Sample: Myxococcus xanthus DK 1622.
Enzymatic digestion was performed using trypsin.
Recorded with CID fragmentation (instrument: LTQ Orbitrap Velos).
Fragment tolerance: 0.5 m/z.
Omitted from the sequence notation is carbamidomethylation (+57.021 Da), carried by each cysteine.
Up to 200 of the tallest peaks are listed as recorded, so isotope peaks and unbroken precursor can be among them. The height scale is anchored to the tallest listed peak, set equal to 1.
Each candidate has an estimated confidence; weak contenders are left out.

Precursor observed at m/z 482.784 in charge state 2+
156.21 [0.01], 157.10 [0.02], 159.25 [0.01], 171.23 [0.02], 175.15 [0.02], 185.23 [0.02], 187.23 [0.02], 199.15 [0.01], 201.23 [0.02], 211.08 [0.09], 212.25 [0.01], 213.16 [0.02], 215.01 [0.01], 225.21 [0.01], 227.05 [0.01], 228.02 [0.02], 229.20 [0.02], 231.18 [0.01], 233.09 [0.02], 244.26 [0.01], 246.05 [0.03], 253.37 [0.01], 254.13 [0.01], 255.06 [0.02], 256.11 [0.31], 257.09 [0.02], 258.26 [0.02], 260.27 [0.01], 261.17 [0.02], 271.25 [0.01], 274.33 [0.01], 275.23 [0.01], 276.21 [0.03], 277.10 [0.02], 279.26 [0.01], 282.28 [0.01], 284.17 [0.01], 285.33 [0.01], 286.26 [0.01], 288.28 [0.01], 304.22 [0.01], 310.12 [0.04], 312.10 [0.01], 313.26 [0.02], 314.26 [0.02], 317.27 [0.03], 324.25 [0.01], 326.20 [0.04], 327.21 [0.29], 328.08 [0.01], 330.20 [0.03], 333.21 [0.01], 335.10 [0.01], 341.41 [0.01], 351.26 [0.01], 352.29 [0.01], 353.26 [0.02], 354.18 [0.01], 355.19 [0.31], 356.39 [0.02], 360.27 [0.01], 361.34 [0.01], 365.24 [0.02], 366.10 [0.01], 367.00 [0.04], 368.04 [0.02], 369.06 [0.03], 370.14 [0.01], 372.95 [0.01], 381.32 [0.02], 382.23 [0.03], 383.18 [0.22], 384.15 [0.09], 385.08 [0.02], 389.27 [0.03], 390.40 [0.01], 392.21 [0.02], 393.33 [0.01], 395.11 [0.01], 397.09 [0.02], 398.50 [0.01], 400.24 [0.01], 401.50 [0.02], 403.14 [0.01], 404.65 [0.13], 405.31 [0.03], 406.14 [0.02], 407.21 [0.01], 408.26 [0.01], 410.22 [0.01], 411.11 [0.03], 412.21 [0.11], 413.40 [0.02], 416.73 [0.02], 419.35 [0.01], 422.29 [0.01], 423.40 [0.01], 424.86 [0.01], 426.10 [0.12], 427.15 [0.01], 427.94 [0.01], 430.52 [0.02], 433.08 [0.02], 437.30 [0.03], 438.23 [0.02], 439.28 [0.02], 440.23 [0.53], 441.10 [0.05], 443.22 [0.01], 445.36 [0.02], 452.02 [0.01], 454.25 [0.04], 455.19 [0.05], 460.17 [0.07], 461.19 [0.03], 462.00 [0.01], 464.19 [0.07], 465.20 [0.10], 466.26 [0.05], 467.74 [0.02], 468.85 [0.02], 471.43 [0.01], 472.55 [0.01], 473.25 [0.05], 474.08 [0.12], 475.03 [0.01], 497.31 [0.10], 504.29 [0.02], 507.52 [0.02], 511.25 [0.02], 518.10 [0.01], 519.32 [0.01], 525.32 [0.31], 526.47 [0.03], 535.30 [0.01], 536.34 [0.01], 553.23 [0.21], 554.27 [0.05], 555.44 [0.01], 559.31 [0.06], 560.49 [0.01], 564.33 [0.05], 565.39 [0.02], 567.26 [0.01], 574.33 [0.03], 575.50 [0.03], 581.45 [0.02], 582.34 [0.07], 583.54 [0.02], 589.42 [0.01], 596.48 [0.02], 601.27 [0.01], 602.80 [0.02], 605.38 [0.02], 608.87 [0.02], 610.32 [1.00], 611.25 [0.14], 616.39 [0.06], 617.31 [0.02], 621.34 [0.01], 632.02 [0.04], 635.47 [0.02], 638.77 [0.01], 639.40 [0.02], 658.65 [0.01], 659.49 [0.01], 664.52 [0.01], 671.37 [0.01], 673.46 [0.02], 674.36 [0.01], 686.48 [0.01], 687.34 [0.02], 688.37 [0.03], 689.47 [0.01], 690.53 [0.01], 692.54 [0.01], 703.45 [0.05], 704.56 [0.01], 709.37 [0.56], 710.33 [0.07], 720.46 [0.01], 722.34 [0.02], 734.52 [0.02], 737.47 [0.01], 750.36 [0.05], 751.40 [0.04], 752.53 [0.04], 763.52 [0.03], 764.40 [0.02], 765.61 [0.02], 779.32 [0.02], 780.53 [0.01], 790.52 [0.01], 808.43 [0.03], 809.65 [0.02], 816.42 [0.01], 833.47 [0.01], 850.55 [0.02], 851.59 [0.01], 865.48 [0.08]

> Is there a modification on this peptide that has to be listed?
No.

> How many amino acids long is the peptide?
Residues: 11.

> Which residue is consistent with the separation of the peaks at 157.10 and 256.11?
Peak-to-peak difference 99.01; matches valine (V), residue mass 99.07.

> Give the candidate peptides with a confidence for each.
* VGVVGLGGLGH, 0.99

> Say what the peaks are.
b2 (157.10) | y2 (213.16) | b3 (256.11) | y3 (326.20) | a4 (327.21) | b4 (355.19) | b4 isotope (356.39) | y4 (383.18) | y9++ (404.65) | b5 (412.21) | b5 isotope (413.40) | y5 (440.23) | y5 isotope (441.10) | p-H2O++ (474.08) | a6 (497.31) | b6 (525.32) | b6 isotope (526.47) | y6 (553.23) | y6 isotope (554.27) | b7-H2O (564.33) | b7-H2O isotope (565.39) | b7 (582.34) | y7 (610.32) | y7 isotope (611.25) | b8 (639.40) | y8 (709.37) | y8 isotope (710.33) | y9 (808.43) | y10 (865.48)

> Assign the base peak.
What appears at m/z 610.32 is y7, namely the last 7 residues (GLGGLGH), charge 1+.

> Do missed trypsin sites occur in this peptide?
No missed sites.